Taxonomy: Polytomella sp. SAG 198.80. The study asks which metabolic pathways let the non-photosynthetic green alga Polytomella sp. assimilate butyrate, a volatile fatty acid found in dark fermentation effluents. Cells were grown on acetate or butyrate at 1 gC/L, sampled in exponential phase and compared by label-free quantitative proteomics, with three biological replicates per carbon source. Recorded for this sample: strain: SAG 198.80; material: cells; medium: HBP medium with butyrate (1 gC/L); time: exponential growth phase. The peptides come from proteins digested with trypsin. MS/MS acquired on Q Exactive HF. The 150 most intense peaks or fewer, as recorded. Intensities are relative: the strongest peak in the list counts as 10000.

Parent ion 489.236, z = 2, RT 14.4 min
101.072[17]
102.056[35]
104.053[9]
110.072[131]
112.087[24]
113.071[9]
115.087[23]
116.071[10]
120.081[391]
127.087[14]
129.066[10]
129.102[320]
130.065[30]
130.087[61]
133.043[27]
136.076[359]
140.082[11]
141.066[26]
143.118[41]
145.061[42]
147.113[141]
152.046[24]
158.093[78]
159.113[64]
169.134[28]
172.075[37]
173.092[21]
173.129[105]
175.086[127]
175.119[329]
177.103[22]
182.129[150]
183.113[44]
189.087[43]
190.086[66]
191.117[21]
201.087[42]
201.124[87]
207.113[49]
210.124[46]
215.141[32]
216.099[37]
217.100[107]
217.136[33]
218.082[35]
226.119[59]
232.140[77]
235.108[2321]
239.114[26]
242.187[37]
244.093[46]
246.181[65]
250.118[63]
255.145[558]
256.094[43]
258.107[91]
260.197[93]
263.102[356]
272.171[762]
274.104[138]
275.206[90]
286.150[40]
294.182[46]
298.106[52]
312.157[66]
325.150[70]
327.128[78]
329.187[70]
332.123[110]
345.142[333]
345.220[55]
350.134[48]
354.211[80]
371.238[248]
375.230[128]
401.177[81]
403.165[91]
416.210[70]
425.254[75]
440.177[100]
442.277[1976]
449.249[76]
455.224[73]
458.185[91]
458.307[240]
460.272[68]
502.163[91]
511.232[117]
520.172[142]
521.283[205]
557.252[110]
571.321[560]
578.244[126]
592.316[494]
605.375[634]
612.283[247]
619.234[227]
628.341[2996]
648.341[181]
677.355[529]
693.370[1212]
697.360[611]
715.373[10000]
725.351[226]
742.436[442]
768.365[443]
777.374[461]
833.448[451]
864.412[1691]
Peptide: DFSGEAVPR, 99%
Mods: none | Explained intensity: 64% | Cleavages seen: 7 of 8 | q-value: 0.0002 | Protein: Nitroreductase domain-containing protein (PPAR00522_LOCUS21423, A0A7S0VSV4)
Peak identities: 102.056 immonium E, 112.087 immonium R-NH3, 120.081 immonium F, 145.061 internal SG, 158.093 y1-NH3, 173.092 internal EA-CO, 175.119 y1, 201.087 internal EA, 235.108 a2, 255.145 y2-NH3, 256.094 internal SGE-H2O, 258.107 internal GEA, 263.102 b2, 272.171 y2, 274.104 internal SGE, 332.123 b3-H2O, 345.142 internal SGEA, 350.134 b3, 354.211 y3-NH3, 371.238 y3, 425.254 y4-NH3, 442.277 y4, 571.321 y5, 628.341 y6, 697.360 y7-H2O, 715.373 y7